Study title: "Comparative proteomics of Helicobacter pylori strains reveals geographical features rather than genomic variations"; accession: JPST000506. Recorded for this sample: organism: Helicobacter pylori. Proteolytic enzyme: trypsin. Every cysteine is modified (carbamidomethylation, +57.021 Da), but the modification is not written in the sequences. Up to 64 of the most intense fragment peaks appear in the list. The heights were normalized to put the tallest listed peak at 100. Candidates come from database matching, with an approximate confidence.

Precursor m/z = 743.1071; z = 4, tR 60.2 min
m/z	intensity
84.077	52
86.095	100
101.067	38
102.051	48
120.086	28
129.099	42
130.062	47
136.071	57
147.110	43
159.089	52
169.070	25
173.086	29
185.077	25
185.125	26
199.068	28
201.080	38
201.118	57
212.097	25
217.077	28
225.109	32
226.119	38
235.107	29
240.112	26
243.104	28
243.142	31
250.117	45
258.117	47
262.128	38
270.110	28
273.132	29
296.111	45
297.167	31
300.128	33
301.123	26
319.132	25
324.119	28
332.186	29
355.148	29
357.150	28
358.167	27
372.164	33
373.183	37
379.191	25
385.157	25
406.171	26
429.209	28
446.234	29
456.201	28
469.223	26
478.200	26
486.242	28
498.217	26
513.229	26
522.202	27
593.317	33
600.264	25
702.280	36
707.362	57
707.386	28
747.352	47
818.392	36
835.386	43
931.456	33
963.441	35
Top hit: DKESASEIALNWAEAEINYQNFNNAK, probability 0.60
Marked peaks:
* 86.095 = imm(L/I)
* 159.089 = imm(W)
* 101.067 = y2-NH3++
* 226.119 = b2-H2O+
* 818.392 = y7-NH3+
* 963.441 = y16++
* 446.234 = y4+
* 429.209 = y4-NH3+
* 301.123 = b6-NH3++
* 513.229 = b5-H2O+
* 600.264 = b6-H2O+